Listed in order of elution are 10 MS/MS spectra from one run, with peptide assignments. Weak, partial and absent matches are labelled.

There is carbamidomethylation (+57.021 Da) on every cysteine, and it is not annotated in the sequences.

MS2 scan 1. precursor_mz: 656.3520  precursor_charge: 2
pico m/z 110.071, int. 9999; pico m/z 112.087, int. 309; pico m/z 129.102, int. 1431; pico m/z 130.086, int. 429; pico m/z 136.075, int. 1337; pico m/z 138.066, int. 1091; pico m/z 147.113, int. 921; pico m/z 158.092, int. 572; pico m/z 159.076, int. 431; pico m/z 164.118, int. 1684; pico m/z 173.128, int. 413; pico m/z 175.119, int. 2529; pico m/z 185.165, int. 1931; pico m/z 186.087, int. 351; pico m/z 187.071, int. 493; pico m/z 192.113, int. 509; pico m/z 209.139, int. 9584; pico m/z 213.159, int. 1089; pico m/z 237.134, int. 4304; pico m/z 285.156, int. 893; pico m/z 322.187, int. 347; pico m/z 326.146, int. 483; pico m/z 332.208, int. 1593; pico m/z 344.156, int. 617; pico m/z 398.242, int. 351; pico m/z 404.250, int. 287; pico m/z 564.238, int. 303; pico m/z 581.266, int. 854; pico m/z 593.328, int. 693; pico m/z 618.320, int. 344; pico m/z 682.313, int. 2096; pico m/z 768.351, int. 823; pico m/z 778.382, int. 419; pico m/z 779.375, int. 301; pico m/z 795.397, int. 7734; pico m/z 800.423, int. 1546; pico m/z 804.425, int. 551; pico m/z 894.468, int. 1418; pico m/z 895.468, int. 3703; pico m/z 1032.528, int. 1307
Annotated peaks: 147.113 y1 | 404.250 y4 | 800.423 y8 | 213.159 b2 | 398.242 b4 | 129.102 y1-H2O | 130.086 y1-NH3 | 185.165 a2
Possible sequences:
  IVANNPNNASAVK (0.40)
  another sequence or form (0.60)

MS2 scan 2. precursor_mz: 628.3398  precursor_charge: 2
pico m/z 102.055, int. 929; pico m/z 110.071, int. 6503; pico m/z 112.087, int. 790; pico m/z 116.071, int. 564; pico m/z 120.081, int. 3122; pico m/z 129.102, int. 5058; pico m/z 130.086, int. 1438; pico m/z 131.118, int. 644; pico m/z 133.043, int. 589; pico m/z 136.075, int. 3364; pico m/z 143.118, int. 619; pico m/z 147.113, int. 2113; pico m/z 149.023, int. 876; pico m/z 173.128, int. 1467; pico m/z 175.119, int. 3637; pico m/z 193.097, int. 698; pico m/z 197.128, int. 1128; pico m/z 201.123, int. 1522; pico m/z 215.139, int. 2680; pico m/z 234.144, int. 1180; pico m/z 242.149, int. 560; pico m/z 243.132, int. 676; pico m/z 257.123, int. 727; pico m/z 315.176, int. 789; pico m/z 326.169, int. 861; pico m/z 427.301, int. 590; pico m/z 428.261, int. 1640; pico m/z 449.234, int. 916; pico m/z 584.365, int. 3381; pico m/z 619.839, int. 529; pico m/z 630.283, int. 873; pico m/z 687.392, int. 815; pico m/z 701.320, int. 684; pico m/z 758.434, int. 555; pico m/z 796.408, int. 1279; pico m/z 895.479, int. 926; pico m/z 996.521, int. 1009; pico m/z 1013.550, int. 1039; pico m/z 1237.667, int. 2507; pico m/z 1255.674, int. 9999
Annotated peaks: 175.119 y1 | 428.261 y4 | 584.365 y5 | 1013.550 y9 | 243.132 b2 | 796.408 y7-NH3 | 895.479 y8-NH3 | 996.521 y9-NH3 | 326.169 b3-H2O | 102.055 a1 | 215.139 a2 | 1255.674 prec | 112.087 imm. R-NH3
Possible sequences:
  Q[+0.9840]ITVNDRPVGR (0.80)
  another sequence or form (0.20)

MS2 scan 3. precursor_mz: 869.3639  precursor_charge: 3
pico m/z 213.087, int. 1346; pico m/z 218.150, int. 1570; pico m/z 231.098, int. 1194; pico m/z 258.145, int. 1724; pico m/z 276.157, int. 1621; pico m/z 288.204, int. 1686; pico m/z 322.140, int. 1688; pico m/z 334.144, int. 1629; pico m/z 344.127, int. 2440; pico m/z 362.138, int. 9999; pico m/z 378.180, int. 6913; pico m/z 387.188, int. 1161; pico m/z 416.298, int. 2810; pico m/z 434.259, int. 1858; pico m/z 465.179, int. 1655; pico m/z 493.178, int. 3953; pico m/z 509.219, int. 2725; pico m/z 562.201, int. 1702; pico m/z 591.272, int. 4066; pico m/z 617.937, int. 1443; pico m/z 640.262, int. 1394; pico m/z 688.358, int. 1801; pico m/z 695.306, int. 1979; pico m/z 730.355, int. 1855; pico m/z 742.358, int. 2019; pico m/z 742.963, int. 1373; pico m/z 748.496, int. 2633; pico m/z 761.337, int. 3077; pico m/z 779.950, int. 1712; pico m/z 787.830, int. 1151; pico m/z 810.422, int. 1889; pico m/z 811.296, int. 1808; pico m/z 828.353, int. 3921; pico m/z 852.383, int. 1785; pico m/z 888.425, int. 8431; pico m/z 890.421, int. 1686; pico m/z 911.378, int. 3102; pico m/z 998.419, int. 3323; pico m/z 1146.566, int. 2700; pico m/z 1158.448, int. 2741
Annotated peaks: 218.150 y2 | 378.180 y3 | 695.306 y6 | 911.378 y8 | 998.419 y9 | 1158.448 y10 | 742.358 b6
Possible sequences:
  QNFSHKPEDEAYCSSESTECAK via the M+2 peak (0.90)
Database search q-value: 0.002

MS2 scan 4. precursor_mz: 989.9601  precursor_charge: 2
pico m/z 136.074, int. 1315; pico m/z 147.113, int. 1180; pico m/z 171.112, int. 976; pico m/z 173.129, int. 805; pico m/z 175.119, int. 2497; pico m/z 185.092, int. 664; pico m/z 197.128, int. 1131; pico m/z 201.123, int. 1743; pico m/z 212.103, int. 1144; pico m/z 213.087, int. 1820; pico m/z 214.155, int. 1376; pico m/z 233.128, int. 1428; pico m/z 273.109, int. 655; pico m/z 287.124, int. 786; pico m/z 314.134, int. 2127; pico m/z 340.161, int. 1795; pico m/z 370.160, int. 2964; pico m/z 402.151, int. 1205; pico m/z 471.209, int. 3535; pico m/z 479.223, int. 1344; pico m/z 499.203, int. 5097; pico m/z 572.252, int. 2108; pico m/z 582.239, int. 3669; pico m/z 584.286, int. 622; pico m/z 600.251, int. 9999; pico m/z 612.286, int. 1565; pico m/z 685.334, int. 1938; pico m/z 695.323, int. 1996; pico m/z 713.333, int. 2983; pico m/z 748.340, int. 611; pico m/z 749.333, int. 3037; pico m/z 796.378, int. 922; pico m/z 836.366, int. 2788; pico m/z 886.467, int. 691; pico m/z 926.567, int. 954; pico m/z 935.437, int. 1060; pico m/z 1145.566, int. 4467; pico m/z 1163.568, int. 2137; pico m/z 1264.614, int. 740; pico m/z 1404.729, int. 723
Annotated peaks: 147.113 y1 | 749.333 y7 | 836.366 y8 | 935.437 y9 | 1145.566 y11 | 685.334 y13-H2O^2+ | 314.134 int PN[+0.9840]T | 340.161 int PNQ | 136.074 imm. Y
Possible sequences:
  MSP[+15.9949]YPNQPIVSPN[+0.9840]TDSSK (0.20)
  MSPYP[+15.9949]NQPIVSPN[+0.9840]TDSSK (0.20)
  M[+15.9949]SPYPNQPIVSPN[+0.9840]TDSSK (0.20)
  another sequence or form (0.40)
The fragments leave the site open.

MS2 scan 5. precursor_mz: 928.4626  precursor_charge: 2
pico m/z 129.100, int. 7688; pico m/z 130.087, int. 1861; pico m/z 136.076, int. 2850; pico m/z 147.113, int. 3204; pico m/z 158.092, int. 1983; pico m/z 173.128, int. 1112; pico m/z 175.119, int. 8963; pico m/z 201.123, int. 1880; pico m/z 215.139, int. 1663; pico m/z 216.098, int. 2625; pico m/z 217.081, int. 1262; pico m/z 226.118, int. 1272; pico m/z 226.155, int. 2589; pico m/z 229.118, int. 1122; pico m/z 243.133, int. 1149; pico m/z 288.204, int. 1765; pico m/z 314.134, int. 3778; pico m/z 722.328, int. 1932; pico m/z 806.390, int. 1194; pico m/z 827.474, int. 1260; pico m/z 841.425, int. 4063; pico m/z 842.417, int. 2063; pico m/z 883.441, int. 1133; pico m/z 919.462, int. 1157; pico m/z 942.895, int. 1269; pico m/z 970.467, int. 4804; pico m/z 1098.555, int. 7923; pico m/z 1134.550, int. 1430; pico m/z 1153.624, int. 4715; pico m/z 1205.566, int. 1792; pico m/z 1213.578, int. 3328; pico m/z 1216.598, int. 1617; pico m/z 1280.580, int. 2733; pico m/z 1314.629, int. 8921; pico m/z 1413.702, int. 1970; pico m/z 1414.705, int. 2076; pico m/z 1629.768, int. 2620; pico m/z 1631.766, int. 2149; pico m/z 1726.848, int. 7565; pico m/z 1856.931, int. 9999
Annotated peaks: 175.119 y1 | 841.425 y6 | 970.467 y7 | 1098.555 y8 | 1213.578 y9 | 1314.629 y10 | 1413.702 y11 | 1629.768 y13 | 1726.848 y14 | 226.155 b2 | 158.092 y1-NH3 | 806.390 y13-H2O^2+ | 919.462 prec-NH3^2+ | 173.128 int VT-CO | 201.123 int VT | 215.139 int EL-CO | 217.081 int TD | 243.133 int EL | 314.134 int PTD | 136.076 imm. Y | 1414.705 y11 isotope
Possible sequences:
  KPTDVTDKEYNELFR via the M+1 peak (0.99)
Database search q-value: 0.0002

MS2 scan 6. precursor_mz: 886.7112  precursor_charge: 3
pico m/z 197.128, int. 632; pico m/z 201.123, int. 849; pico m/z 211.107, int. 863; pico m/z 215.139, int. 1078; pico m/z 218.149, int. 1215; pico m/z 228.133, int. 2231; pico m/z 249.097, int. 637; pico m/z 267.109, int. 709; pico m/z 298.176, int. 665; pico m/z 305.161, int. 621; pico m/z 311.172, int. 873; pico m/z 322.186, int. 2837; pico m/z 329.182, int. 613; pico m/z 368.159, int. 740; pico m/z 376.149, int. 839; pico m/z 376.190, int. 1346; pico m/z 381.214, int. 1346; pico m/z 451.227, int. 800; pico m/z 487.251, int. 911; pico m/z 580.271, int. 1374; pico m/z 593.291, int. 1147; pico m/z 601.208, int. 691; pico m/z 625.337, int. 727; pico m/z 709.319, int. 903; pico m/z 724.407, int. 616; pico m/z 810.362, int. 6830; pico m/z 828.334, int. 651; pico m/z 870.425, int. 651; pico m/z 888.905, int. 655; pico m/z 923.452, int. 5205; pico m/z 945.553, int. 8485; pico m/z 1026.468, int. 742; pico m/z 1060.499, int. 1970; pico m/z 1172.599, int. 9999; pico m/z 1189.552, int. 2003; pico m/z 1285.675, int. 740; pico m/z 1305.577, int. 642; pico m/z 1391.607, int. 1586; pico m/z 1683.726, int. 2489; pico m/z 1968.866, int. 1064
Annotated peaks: 593.291 y6 | 810.362 b13^2+
Possible sequences:
  RM[+15.9949]GYHHQSNAHFHENSDSTGSNK via the M+1 peak (0.35)
  RM[+15.9949]GYHHQSNAHFHEN[+0.9840]SDSTGSNK (0.15)
  another sequence or form (0.50)
The 1 Da shift has two readings: isotope or deamidation.

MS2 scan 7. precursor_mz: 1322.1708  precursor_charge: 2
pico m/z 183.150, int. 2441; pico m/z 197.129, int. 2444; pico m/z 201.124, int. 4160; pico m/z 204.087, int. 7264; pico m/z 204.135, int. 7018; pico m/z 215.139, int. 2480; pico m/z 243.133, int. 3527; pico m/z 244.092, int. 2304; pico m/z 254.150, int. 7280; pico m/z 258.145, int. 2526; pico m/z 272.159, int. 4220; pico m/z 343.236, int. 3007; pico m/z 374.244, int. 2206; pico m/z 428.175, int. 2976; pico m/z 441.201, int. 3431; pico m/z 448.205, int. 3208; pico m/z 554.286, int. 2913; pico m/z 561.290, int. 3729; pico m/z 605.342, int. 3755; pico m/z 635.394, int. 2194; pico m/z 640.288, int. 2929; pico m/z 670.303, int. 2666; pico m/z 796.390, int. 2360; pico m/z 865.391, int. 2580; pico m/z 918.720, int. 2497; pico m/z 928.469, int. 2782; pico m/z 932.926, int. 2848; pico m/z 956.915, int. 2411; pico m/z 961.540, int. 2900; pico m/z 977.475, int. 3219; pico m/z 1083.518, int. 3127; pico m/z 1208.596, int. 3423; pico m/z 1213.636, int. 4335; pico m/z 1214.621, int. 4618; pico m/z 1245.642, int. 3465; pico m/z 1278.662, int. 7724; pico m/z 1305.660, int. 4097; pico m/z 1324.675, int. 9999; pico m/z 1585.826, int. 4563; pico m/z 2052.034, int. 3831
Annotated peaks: 204.135 y2 | 448.205 y4 | 561.290 y5 | 1213.636 y11 | 2052.034 y18 | 201.124 b2 | 272.159 b3 | 254.150 b3-H2O | 258.145 int SAV | 441.201 int PVDE | 554.286 int PVDEI
Possible sequences:
  LSAVYGGTYM[+15.9949]LEKPVDEIVIEDGK via the M+1 peak (0.90)
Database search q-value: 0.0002

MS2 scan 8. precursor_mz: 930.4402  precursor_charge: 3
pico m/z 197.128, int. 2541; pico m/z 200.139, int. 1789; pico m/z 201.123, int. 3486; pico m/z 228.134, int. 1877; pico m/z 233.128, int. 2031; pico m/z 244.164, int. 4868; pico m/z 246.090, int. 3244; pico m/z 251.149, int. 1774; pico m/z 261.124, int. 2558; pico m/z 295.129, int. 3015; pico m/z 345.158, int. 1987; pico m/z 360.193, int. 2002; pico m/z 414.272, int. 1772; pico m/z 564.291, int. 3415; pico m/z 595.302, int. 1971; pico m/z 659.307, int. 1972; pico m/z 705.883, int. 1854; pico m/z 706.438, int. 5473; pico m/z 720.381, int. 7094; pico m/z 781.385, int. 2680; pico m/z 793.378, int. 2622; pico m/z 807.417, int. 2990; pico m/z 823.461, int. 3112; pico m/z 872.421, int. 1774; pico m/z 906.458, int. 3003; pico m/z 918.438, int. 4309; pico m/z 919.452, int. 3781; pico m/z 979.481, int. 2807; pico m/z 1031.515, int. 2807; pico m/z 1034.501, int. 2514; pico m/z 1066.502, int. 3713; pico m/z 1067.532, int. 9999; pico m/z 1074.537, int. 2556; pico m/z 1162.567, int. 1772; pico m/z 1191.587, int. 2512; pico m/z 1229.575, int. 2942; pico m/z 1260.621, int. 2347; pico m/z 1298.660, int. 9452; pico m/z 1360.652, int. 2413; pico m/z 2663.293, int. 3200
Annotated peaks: 244.164 y2 | 807.417 y7 | 1067.532 y9 | 246.090 b2 | 345.158 b3 | 595.302 b5 | 781.385 b6 | 918.438 b7 | 1031.515 b8 | 1360.652 b11 | 360.193 int PYV
Possible sequences:
  MNVLHWHIVDDQSFPYVSETFPK (0.90)
Error: -11.9 ppm
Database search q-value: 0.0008

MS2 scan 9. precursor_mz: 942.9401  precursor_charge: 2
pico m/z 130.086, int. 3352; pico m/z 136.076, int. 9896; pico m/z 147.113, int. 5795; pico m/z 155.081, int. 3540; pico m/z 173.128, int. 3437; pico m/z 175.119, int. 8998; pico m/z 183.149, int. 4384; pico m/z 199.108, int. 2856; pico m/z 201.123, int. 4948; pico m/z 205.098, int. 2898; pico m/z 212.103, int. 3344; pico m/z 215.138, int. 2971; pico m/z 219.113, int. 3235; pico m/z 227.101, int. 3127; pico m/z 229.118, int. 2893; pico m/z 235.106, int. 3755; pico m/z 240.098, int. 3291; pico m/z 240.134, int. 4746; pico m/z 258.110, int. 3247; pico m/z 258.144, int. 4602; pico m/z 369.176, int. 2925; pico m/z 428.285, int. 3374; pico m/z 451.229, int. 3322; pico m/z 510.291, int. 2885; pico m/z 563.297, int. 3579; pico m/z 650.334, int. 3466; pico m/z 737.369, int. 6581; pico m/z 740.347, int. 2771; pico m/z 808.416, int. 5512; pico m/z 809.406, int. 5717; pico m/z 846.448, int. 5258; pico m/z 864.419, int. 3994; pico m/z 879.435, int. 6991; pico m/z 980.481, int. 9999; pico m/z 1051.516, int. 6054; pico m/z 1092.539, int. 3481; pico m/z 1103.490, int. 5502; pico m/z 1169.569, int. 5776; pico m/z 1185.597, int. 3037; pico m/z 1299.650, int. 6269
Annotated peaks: 147.113 y1 | 510.291 y4 | 740.347 y6 | 1103.490 y9 | 130.086 y1-NH3 | 136.076 imm. Y
Possible sequences:
  GTFGAFSISEFDDYSLK via the M+1 peak (0.80)
  another sequence or form (0.20)

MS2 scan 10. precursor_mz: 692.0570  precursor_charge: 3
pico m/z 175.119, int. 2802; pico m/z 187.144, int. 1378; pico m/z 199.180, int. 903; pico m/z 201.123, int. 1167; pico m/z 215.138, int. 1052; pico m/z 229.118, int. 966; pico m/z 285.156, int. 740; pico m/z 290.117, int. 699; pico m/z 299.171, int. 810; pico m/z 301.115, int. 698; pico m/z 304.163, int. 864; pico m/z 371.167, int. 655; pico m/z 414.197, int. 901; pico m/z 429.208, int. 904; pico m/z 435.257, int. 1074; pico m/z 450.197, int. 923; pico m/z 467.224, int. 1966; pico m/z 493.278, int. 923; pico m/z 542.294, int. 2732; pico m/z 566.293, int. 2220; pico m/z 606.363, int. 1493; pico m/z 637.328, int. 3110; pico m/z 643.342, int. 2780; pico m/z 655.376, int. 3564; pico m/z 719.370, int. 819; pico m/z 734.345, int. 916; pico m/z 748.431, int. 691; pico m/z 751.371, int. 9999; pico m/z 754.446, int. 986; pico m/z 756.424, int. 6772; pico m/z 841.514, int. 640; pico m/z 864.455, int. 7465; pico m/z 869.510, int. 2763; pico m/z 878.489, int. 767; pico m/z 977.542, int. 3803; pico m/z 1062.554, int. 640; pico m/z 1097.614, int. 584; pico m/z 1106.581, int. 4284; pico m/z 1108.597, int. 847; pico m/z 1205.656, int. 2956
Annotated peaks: 175.119 y1 | 304.163 y2 | 467.224 y3 | 566.293 y4 | 637.328 y5 | 751.371 y6 | 864.455 y7 | 977.542 y8 | 1106.581 y9 | 1205.656 y10 | 215.138 b2 | 643.342 b6 | 756.424 b7 | 869.510 b8 | 435.257 b8^2+ | 1097.614 b10 | 450.197 y3-NH3 | 734.345 y6-NH3 | 187.144 a2 | 841.514 a8 | 201.123 int VE-CO | 229.118 int VE | 285.156 int NAV | 299.171 int GQI | 301.115 int N[+0.9840]GQ | 414.197 int N[+0.9840]GQI | 429.208 int KN[+0.9840]GQ
Possible sequences:
  TLKN[+0.9840]GQILVELINAVYER (0.90)
  TLKNGQ[+0.9840]ILVELINAVYER (0.05)
The fragments leave the site open.
Error: +1.0 ppm
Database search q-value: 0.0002

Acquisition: The sample derives from Schistosoma mansoni. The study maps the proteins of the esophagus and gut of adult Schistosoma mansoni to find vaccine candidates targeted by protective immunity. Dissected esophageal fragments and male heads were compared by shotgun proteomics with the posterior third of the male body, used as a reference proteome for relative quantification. Recorded for this sample: material: male posterior third (back end); time: adult, 45 days after mouse infection; sex: male. Digestion enzyme: trypsin.